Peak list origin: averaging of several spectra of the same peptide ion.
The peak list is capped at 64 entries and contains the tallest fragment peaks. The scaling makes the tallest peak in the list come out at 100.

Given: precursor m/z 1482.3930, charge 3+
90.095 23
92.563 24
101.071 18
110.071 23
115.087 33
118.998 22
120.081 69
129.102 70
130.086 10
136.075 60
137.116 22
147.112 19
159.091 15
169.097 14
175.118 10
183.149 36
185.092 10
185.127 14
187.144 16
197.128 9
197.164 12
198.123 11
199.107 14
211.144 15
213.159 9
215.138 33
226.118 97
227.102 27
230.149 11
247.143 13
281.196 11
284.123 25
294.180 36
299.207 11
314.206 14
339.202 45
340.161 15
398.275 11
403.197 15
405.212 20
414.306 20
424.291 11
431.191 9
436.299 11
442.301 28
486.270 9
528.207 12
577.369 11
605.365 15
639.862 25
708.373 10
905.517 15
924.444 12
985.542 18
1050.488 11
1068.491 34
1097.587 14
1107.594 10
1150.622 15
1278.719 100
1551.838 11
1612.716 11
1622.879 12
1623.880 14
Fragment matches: [(147.112, "y1 +K"), (294.180, "y2 +F"), (905.517, "y7"), (1278.719, "y10 +PLY"), (639.862, "y10++"), (1551.838, "y13 +SSV"), (1622.879, "y14 +A"), (230.149, "b2 +KT"), (442.301, "b4 +LV"), (605.365, "b5 +Y"), (708.373, "b6 +C"), (924.444, "b8 +SE"), (1068.491, "b10 +GS"), (1612.716, "b15"), (129.102, "y1-H2O"), (130.086, "y1-NH3"), (405.212, "y3-H2O"), (424.291, "b4-H2O"), (1050.488, "b10-H2O"), (414.306, "a4"), (577.369, "a5"), (284.123, "internal PEG"), (314.206, "internal TLV"), (339.202, "internal PQL"), (340.161, "internal NPQ"), (431.191, "internal PEGF"), (486.270, "internal PQLF"), (101.071, "imm(Q)"), (120.081, "imm(F)"), (136.075, "imm(Y)"), (1623.880, "y14 isotope")]
Top hit: KTLVYCSEGSPEGFNPQLFTSGTTYDASSVPLYNRLVEFK (confidence 90%)
PTMs: none
Formula: C201H302N48O64S
Explained intensity: 55%
Backbone bonds with an ion: 13 of 39
Protein's organism: Escherichia coli

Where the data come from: The sample under study is from Escherichia coli. For these spectra the fragmentation method was HCD.